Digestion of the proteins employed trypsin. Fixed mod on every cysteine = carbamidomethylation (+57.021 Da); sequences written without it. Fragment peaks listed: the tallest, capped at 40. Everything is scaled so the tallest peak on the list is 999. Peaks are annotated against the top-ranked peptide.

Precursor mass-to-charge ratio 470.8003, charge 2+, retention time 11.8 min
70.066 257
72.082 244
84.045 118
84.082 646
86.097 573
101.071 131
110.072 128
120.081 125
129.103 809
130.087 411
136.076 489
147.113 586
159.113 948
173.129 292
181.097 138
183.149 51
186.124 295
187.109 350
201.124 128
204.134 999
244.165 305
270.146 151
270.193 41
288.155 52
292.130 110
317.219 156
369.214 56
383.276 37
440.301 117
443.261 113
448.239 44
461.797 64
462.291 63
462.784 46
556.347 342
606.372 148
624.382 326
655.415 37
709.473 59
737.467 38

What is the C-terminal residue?
It is lysine (K).

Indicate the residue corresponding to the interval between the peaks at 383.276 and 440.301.
The distance between the peaks is 57.025, which fits the residue mass of glycine (G), 57.021.

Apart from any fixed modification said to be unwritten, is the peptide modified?
Negative.

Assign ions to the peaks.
{"204.134": "y(2)", "129.103": "y(1)-H2O", "84.082": "K-NH3 immonium", "147.113": "y(1)", "86.097": "L/I immonium", "130.087": "y(1)-NH3", "187.109": "y(2)-NH3", "624.382": "b(6)", "186.124": "y(2)-H2O", "173.129": "internal SL-CO", "70.066": "P immonium", "317.219": "y(3)", "606.372": "b(6)-H2O", "201.124": "internal SL", "440.301": "b(4)", "461.797": "p-H2O++", "462.291": "p-NH3++", "709.473": "a(7)", "270.193": "b(2)", "737.467": "b(7)", "383.276": "b(3)"}

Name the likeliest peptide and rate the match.
RIIGPSLGK - 0.99
Looks chimeric with: SVTVLAQPK/2 at m/z 471.78, with y(2) 244.165, b(3) 288.155, y(4) 443.261, y(5) 556.347, y(6) 655.415